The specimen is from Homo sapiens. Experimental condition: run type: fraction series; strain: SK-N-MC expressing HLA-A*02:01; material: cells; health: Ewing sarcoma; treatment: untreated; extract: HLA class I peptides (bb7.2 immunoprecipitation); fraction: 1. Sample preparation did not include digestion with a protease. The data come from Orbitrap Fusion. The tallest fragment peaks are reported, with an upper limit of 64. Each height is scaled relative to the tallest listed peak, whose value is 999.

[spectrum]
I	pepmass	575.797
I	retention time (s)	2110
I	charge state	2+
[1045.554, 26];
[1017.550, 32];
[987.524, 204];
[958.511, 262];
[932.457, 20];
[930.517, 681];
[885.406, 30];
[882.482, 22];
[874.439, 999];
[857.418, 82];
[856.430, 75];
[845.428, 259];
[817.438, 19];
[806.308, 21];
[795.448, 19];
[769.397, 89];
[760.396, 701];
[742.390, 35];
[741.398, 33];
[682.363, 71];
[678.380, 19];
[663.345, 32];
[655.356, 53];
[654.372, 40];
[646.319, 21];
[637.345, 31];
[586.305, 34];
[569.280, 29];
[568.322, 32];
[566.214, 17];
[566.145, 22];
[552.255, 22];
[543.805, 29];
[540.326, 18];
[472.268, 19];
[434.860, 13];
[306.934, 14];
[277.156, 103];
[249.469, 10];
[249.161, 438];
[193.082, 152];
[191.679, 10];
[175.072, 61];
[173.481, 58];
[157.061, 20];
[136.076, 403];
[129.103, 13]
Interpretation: YLNPRSGGISS
Probability: 99%
Could also be: nothing close
Molecular formula: C49H79N15O17
Intensity explained: 86%
Cleavages seen: 7 of 10
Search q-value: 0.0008
Explained peaks: immonium Y (136.076), y2-H2O (175.072), y2 (193.082), a2 (249.161), b2 (277.156), int(PRSGGI) (568.322), y7-NH3 (646.319), y7 (663.345), y8-H2O (742.390), y8 (760.396), a8 (817.438), b8 (845.428), y9-H2O (856.430), y9-NH3 (857.418), y9 (874.439), a9 (930.517), b9 (958.511), y10 (987.524), a10 (1017.550), b10 (1045.554)